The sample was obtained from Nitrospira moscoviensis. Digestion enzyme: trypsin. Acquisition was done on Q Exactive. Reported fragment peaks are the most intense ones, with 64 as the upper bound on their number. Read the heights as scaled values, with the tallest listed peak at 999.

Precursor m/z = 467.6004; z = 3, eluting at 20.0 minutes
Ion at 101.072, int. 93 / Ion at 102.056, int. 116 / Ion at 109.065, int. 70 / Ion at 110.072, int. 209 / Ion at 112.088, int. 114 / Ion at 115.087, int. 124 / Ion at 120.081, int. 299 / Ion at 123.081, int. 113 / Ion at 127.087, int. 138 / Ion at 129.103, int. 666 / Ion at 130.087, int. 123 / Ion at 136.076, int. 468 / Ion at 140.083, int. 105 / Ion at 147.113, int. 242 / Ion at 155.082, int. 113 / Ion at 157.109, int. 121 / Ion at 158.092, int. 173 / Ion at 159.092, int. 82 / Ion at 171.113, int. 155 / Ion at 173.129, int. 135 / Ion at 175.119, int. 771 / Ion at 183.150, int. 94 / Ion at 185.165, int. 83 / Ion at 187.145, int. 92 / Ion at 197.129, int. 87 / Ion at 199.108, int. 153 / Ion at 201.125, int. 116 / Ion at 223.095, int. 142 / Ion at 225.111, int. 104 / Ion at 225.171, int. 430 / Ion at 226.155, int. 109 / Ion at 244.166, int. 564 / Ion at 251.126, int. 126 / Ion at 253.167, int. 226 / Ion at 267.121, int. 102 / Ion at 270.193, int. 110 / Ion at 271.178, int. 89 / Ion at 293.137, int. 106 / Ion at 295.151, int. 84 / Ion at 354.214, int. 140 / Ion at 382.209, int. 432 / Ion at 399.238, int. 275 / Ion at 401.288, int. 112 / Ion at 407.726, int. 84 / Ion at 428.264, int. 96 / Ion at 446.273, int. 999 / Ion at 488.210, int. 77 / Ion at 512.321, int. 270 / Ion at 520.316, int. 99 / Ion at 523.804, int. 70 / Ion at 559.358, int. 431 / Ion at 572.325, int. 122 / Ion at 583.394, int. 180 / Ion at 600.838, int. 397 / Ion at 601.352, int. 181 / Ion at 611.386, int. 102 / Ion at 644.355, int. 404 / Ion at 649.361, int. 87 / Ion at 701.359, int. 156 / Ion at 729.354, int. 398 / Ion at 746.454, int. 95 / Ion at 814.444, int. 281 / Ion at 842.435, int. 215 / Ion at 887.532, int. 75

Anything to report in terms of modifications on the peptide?
None.

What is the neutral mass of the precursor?
In daltons, 1399.779, from (m/z − 1.00728) × 3.

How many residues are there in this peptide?
It has 12 residues.

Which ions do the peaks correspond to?
175.119 y1 | 446.273 y4 | 559.358 y5 | 600.838 y10++ | 644.355 y11++ | 201.125 b2 | 729.354 b6 | 842.435 b7 | 157.109 y1-H2O | 158.092 y1-NH3 | 270.193 y2-H2O | 271.178 y2-NH3 | 428.264 y4-H2O | 173.129 a2 | 701.359 a6 | 814.444 a7 | 488.210 int(SERD) | 101.072 imm Q | 102.056 imm E | 112.088 imm R-NH3

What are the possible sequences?
* LSERDQLIGTLR 99%

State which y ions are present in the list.
y1, y4, y5, y10 and y11.